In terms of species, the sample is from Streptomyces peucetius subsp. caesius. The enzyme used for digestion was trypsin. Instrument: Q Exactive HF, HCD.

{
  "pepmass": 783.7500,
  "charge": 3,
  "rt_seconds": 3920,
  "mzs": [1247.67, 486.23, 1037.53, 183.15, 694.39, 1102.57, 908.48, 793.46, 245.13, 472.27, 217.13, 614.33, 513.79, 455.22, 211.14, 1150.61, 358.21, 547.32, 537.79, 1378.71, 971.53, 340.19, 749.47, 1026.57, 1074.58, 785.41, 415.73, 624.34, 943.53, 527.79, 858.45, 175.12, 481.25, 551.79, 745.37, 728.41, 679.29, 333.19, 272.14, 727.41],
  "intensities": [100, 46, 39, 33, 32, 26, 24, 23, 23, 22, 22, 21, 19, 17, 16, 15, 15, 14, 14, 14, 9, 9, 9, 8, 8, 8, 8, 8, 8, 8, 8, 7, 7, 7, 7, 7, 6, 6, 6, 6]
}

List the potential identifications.
RDVDKPFLMPIEDVFTITGR (confident, 99%)

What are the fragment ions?
y1 (175.12); internal-PI-CO (183.15); internal-PI (211.14); internal-PF-CO (217.13); internal-PF (245.13); b2 (272.14); y3 (333.19); internal-PIE (340.19); internal-PFL (358.21); internal-PIED (455.22); b4 (486.23); y5 (547.32); b9²⁺ (551.79); b5 (614.33); y11²⁺ (624.34); y6 (694.39); y7 (793.46); b7 (858.45); y8 (908.48); a8 (943.53); b8 (971.53); y9 (1037.53); a9 (1074.58); b9 (1102.57); y10 (1150.61); y11 (1247.67); y12 (1378.71)